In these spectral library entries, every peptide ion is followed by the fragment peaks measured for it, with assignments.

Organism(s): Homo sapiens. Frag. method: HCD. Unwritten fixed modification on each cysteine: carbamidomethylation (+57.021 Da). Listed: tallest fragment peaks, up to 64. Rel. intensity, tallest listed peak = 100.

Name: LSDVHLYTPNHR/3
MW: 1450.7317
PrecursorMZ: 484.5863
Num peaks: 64
110.072 42 imm. H
125.108 4
136.076 8 imm. Y
155.118 3
166.061 4
173.129 16 a_2
175.119 21 y_1
201.123 8 b_2
209.140 4 int. VH-CO
220.108 4
223.155 12 int. HL-CO
237.135 17 int. VH
251.150 19 int. HL
252.110 3 int. NH
252.150 3
262.141 11 y_4(2+)
295.151 3 y_2-NH3
303.178 3
312.178 8 y_2
316.151 4 b_3
328.150 3
334.151 5
350.219 10 int. VHL
352.162 22 int. DVH
396.203 3
400.719 3
409.193 4 y_3-NH3
411.199 15
421.183 4
426.221 9 y_3
439.194 39 int. SDVH
449.177 3
465.246 8 int. DVHL
497.252 3
506.247 8 y_4-NH3
510.263 5 y_8-H2O(2+)
510.760 5 y_8-H2O(2+)+i
519.268 34 y_8(2+)
523.274 65 y_4
532.249 4
534.267 3 b_5-H2O
552.278 32 b_5
568.802 16 y_9(2+)
580.296 6
607.295 3 y_5-NH3
624.321 38 y_5
626.317 10 y_10(2+)
628.307 3
660.826 6 y_11-H2O(2+)
661.325 9 y_11-H2O(2+)+i
665.362 6 b_6
669.831 40 y_11(2+)
715.340 9
743.358 4
769.373 6 y_6-H2O
770.363 7 y_6-NH3
787.384 100 y_6
798.377 4
816.389 4
856.445 3
882.457 4 y_7-H2O
883.448 5 y_7-NH3
900.469 64 y_7
1037.527 8 y_8
Certainty: 99%

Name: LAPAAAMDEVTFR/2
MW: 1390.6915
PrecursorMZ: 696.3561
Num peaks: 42
120.081 31 imm. F
129.102 6
136.075 9
141.102 36 int. AP-CO
147.113 12
159.093 8
168.814 7
169.097 68 int. AP
175.119 42 y_1
183.149 19
185.129 11 b_2
187.145 7
199.181 20
211.144 12
213.991 8
215.139 10
217.137 6
223.944 6
227.176 8
240.134 65 int. APA
245.077 13 int. DE
255.019 9
284.009 33
303.979 9
306.991 10
311.172 17 int. APAA
311.382 8
373.099 36
432.139 10
470.154 40
474.221 10
507.973 13
555.238 11
604.290 90 y_11(2+)
651.348 14 y_5
666.376 10
766.374 62 y_6
897.412 50 y_7
968.448 65 y_8
1039.491 100 y_9
1110.525 56 y_10
1207.571 16 y_11
Certainty: 99%

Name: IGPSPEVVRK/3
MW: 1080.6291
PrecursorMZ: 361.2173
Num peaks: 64
102.054 4 imm. E
115.085 2
120.081 3
127.086 39 int. GP-CO
129.102 13 y_1-H2O
136.075 3
139.086 2
143.118 12 a_2
147.113 2 y_1
155.081 40 int. GP
157.097 22 int. PS-CO
171.112 14 b_2
175.118 2
185.092 16 int. PS
197.091 7
199.107 4 int. PE-CO
224.101 5 int. GPS-H2O
227.102 8 int. PE
232.885 2
242.113 29 int. GPS
249.145 2
251.178 3 y_4(2+)
263.140 3
296.125 2
300.180 6
303.213 6 y_2
304.514 12 y_8(3+)
305.691 2
306.695 2 y_5-H2O(2+)
326.169 2 int. PEV
328.688 3
337.186 2 b_4-H2O
346.216 2
352.188 2
363.219 2
364.226 90 y_6(2+)
373.255 2
398.737 16 y_7-H2O(2+)
402.280 15 y_3
407.742 23 y_7(2+)
411.189 2 int. PSPE
456.268 11 y_8(2+)
475.775 5 y_9-H2O(2+)
484.778 23 y_9(2+)
492.801 5
497.278 2
501.350 27 y_4
502.345 4
540.324 2
589.267 2
599.350 11
612.375 4
630.390 22 y_5
640.372 2
668.390 2
686.378 4
710.421 3 y_6-NH3
727.444 100 y_6
796.465 2 y_7-H2O
797.456 2 y_7-NH3
814.476 54 y_7
824.450 2
957.829 2
1000.795 2
Certainty: 99%

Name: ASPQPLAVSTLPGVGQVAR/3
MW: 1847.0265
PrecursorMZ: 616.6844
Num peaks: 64
115.087 2
131.082 2 a_2
153.066 2
155.082 7 int. PG
159.077 3 b_2
175.120 5 y_1
183.150 2 int. PL-CO
211.144 2 int. PL
226.119 13 int. PQ
226.153 2
252.136 2
254.151 3 int. PGV
282.182 5 int. PLA
303.685 3
338.195 3
353.256 2
379.715 6
381.251 6 int. PLAV
384.187 3 b_4
388.719 3
392.228 39 y_8(2+)
436.257 4 int. PQPL
439.238 2
439.750 2
440.251 2 y_9-NH3(2+)
448.768 2 y_9(2+)
460.252 2
473.283 2 y_4
484.275 2
507.294 9 int. PQPLA
530.306 17 y_5
533.310 3
551.325 3
594.324 3 b_6
606.364 8 int. PQPLAV
623.317 3
626.366 2
627.364 2
629.375 7 y_6
647.351 3 b_7-H2O
665.362 6 b_7
675.385 3
686.396 18 y_7
693.397 2
694.352 3
695.356 4
746.422 2 b_8-H2O
758.422 4
759.414 2
760.406 2
764.430 4 b_8
766.430 4 y_8-NH3
776.432 5
783.449 100 y_8
794.444 2
807.447 3
879.477 2
896.527 3 y_9
916.491 3
934.502 3 b_10-H2O
952.509 2 b_10
1038.572 2
1039.592 3
1084.613 2 y_11
Certainty: 99%